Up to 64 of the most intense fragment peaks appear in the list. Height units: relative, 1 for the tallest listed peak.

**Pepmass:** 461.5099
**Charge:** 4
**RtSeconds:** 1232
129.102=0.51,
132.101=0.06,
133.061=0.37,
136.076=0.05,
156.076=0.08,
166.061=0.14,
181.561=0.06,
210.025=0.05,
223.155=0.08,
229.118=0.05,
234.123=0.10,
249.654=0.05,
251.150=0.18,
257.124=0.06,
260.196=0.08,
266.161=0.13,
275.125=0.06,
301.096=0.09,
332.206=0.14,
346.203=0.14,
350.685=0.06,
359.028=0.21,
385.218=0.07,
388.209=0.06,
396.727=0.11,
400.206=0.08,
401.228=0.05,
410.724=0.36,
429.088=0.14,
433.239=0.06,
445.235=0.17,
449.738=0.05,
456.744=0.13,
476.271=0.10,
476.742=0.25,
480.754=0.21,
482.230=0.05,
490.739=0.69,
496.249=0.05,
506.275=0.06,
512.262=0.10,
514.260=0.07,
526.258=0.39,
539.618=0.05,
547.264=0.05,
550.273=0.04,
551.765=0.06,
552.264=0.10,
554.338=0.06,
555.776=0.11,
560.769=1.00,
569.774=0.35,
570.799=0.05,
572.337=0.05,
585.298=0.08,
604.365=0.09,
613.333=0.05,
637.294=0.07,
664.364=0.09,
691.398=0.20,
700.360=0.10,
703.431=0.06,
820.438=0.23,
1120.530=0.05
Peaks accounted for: 132.101: y1 | 260.196: y2 | 476.271: y4 | 604.365: y5 | 703.431: y6 | 664.364: y13++ | 433.239: y16++++ | 251.150: b2 | 388.209: b3 | 456.744: b9++ | 506.275: b10++ | 570.799: b11++ | 223.155: a2
Candidate sequences:
#1 IHHKPGGGQVEVKSEKL (prob. 90%)
Formula: C81H135N25O24 | Error: -0.4 ppm | Explained intensity: 12% | Cleavages seen: 11 of 16 | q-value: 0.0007 | Organism: Homo sapiens | Precursor neutral mass: 1842.010 Da

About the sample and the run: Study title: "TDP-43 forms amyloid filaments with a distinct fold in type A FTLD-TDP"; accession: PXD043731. Organism of origin: Homo sapiens. Sarkosyl-insoluble, pronase-treated TDP-43 filaments dissolved in HFIP, reduced, alkylated, chymotrypsin-digested, STAGE-tip fractionated; nanoLC C18 (HSS T3) on Orbitrap Eclipse, DDA HCD MS2. The digesting enzyme was chymotrypsin. Instrument used: Orbitrap Eclipse. Fragmentation used: HCD.